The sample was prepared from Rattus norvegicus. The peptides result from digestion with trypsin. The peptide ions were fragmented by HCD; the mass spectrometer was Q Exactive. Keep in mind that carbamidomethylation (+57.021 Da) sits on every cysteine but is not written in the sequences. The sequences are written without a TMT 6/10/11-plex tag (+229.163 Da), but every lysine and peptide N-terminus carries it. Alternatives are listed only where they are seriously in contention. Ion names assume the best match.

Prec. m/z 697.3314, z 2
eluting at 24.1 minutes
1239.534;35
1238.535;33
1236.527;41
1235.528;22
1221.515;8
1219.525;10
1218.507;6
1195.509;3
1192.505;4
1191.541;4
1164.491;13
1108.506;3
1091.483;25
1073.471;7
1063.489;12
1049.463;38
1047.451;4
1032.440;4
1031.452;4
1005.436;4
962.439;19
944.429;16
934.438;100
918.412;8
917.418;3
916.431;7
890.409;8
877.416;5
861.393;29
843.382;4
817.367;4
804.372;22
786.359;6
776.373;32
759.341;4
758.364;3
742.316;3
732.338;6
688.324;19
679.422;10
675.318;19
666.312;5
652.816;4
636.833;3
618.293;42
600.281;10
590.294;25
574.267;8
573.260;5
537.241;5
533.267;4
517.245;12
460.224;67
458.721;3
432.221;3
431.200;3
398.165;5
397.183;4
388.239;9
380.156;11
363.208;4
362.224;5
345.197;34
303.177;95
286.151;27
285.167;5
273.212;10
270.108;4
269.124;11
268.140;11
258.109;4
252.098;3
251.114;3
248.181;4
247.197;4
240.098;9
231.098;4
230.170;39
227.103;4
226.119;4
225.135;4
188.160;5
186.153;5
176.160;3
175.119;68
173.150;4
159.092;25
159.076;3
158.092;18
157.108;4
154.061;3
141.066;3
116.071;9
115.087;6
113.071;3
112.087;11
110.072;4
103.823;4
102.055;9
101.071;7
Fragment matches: 175.119: y(1)+ +R, 303.177: y(2)+ +Q, 432.221: y(3)+ +E, 533.267: y(4)+ +T, 590.294: y(5)+ +G, 776.373: y(6)+ +W, 877.416: y(7)+ +T, 934.438: y(8)+ +G, 1049.463: y(9)+ +D, 345.197: b(1)+ +D, 460.224: b(2)+ +D, 517.245: b(3)+ +G, 618.293: b(4)+ +T, 804.372: b(5)+ +W, 861.393: b(6)+ +G, 962.439: b(7)+ +T, 1091.483: b(8)+ +E, 157.108: y(1)-H2O+, 158.092: y(1)-NH3+, 285.167: y(2)-H2O+, 286.151: y(2)-NH3+, 573.260: y(5)-NH3+, 758.364: y(6)-H2O+, 759.341: y(6)-NH3+, 916.431: y(8)-H2O+, 917.418: y(8)-NH3+, 458.721: y(8)-H2O++, 1031.452: y(9)-H2O+, 1032.440: y(9)-NH3+, 600.281: b(4)-H2O+, 786.359: b(5)-H2O+, 843.382: b(6)-H2O+, 944.429: b(7)-H2O+, 1073.471: b(8)-H2O+, 1063.489: a(8)+, 688.324: parent-H2O++, 141.066: GT-H2O internal, 159.076: GT internal, 231.098: TE internal, 240.098: EQ-H2O internal, 258.109: EQ internal, 101.071: immonium Q, 102.055: immonium E, 112.087: immonium R-NH3, 159.092: immonium W, 230.170: tag ion
Peptide: DDGTWGTEQR, probability 99%
Mods: only the fixed ones | Theoretical neutral mass: 1392.6473 Da | Error: +0.7 ppm | Explained intensity: 68% | Bonds covered: 9 of 9 | From protein: Galectin-1 (Lgals1, P11762) | Residues: 65-74